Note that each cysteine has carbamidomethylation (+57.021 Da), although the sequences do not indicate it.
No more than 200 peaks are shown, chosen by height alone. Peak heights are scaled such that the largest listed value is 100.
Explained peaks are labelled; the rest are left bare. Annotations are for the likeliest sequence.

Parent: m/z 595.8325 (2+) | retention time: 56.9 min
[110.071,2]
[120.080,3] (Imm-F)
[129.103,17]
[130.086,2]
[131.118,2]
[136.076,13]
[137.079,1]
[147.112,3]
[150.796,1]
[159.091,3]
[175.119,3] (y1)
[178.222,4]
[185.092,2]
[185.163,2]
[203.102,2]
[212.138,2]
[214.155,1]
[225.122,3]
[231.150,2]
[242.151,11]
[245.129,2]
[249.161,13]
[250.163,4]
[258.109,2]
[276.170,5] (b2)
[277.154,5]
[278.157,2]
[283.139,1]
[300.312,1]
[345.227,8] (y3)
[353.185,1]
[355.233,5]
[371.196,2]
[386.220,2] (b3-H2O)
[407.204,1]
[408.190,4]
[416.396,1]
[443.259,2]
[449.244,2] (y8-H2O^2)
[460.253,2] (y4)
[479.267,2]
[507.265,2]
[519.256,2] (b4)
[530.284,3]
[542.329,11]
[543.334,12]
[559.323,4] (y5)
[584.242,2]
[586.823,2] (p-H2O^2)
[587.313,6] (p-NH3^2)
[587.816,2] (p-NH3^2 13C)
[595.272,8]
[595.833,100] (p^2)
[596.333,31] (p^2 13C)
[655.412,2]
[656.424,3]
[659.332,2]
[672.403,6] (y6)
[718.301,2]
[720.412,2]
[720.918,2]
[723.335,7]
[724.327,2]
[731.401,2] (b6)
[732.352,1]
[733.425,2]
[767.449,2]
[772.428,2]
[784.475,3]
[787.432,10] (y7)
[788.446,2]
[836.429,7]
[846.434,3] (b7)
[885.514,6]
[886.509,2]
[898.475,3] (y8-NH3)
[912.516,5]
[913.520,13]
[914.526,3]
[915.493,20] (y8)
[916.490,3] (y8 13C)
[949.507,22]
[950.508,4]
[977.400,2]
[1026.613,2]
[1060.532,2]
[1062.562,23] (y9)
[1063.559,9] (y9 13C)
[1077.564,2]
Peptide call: KFQDLVDAVR 99%
Mods: none
Monoisotopic mass: 1189.6455 Da
Precursor mass error: +4.1 ppm
Explained intensity: 48%
Cleavages seen: 8 of 9
Precursor neutral mass: 1189.650 Da
Stretches of unproven order: A8-V9

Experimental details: Proteins were digested with trypsin. Fragment spectra were generated by HCD and measured on Orbitrap Fusion Lumos.